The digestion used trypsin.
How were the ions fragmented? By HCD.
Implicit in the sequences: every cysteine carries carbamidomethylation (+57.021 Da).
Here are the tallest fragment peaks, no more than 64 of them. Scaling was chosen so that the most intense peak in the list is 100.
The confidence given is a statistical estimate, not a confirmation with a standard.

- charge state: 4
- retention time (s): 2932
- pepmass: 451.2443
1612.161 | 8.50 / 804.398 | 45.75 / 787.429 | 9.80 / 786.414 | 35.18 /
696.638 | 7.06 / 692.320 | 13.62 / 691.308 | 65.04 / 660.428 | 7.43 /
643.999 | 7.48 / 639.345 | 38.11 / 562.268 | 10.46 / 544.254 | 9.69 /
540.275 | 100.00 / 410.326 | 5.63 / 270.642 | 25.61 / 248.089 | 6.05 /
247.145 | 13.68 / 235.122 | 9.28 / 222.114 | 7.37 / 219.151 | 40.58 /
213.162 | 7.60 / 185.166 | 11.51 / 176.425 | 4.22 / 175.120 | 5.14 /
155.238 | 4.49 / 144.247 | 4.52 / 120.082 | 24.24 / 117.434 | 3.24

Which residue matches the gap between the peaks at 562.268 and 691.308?
The difference is 129.040, which corresponds to glutamate (E), residue mass 129.043.

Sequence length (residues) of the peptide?
14 amino acid residues.

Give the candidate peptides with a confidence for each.
ERFEELLVFVPHMR
How sure: 0.99

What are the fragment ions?
120.08: imm. F; 175.12: y1; 185.17: LV-CO internal; 213.16: LV internal; 219.15: VF-CO internal; 222.11: y3++; 235.12: PH internal; 247.15: VF internal; 270.64: y4++; 540.28: y4; 544.25: b4-H2O; 562.27: b4; 639.35: y5; 691.31: b5; 786.41: y6; 804.40: b6

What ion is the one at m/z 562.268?
The peak at m/z 562.268 comes from b4, that is, the first 4 residues (ERFE), charge 1+.

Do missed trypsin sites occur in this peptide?
missed=1; after R2.

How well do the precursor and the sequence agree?
The error is +7.5 ppm relative to the theoretical m/z of 451.2409.

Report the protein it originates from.
Beta-1,4-galactosyltransferase 7 (B4GALT7, Q9UBV7), residues 103 to 116.